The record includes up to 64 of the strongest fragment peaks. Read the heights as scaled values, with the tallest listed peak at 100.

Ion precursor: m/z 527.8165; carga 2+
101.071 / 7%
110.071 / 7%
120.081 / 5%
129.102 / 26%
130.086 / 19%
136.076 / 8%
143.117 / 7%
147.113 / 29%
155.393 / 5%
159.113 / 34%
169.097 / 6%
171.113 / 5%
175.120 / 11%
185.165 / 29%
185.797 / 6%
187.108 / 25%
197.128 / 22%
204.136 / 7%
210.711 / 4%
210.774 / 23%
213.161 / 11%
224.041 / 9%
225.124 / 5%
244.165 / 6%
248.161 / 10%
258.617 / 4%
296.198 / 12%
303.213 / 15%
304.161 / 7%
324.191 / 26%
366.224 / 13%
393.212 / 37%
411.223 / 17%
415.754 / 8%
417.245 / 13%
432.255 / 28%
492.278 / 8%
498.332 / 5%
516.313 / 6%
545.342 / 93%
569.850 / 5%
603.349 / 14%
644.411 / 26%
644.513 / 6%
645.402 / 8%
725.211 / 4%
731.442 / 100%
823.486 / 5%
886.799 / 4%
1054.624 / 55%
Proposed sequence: (pyro)-QLVSVIERK
Posterior probability: 0.99
Other contenders: none close
Mods: cyclisation to pyroglutamate on the N-terminus | Chemical formula: C47H83N13O14 | Error: +0.2 ppm | Intensity explained: 77% | Organism: Bacillus subtilis | Residues the ladder does not order: Q1-L2
Peaks accounted for:
147.113	y1
303.213	y2
432.255	y3
545.342	y4
644.411	y5
731.442	y6
366.224	y6^2
415.754	y7^2
225.124	b2
324.191	b3
411.223	b4
129.102	y1-H2O
130.086	y1-NH3
393.212	b4-H2O
492.278	b5-H2O
197.128	a2
296.198	a3
1054.624	p
159.113	internal-VS-CO
169.097	internal-VS-H2O
185.165	internal-LV-CO
187.108	internal-VS
213.161	internal-LV
101.071	imm(Q)

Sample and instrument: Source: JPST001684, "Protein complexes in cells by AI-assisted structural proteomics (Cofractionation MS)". Source organism: Bacillus subtilis subsp. subtilis str. 168. Conditions of this sample: strain: 168. Proteins were digested with trypsin. Acquired on Q Exactive.